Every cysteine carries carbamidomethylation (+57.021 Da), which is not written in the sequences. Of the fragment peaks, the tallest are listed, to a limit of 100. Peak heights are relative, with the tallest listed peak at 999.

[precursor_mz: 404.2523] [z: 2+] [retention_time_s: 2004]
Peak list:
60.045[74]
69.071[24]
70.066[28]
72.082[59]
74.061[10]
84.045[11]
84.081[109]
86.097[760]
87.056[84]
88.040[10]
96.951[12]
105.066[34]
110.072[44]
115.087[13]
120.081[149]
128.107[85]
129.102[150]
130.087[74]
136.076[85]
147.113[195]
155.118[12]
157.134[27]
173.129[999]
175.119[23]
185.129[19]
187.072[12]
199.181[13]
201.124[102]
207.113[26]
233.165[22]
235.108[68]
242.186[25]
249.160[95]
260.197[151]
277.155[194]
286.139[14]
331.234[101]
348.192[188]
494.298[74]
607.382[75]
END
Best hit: SIIYALK (50%); SILYALK (50%)
Mass alone cannot separate the I and L versions.
Fragment annotation (top candidate):
a1	60.045
imm(K-NH3)	84.081
imm(L/I)	86.097
y1-H2O	129.102
y1-NH3	130.087
imm(Y)	136.076
y1	147.113
int AL-CO	157.134
a2	173.129
int AL	185.129
b2	201.124
int YA-CO	207.113
int YA	235.108
y2-H2O	242.186
int IY-CO	249.160
y2	260.197
int IY	277.155
y3	331.234
int IYA	348.192
y4	494.298
y5	607.382

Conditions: Proteins were cut into peptides with trypsin. Note that fragmentation was by HCD.